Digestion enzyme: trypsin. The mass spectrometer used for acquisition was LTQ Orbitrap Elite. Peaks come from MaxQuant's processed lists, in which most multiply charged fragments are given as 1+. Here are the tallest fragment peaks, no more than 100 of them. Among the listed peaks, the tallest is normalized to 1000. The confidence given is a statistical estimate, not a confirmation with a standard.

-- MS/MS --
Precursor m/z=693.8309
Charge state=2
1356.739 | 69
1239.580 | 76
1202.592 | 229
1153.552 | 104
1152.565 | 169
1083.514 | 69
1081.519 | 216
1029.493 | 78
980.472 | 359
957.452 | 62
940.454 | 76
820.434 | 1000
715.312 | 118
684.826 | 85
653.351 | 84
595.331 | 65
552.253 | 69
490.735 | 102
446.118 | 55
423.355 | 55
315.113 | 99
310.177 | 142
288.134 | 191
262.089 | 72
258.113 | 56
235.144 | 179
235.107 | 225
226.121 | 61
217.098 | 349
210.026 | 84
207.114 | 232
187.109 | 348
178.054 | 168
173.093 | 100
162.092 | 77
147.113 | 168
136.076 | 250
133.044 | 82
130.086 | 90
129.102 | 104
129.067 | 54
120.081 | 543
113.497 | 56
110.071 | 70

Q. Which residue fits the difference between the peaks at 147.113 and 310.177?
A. The distance between the peaks is 163.064, which fits the residue mass of tyrosine (Y), 163.063.

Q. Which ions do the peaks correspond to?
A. imm. F 120.081 | y1-H2O 129.102 | y1-NH3 130.086 | imm. C(cam) 133.044 | imm. Y 136.076 | y1 147.113 | internal AT 173.093 | a2 207.114 | b2-H2O 217.098 | internal PQ 226.121 | b2 235.107 | b3-H2O 288.134 | y2 310.177 | y7++ 490.735 | y4 595.331 | p-H2O++ 684.826 | y6 820.434 | y7 980.472 | y8 1081.519 | y9 1152.565 | y10 1239.580

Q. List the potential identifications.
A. FSATC[Carbamidomethyl]PQWVYK 99%

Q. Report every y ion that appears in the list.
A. y1, y2, y4, y6, y7, y8, y9 and y10.

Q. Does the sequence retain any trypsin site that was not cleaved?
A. None.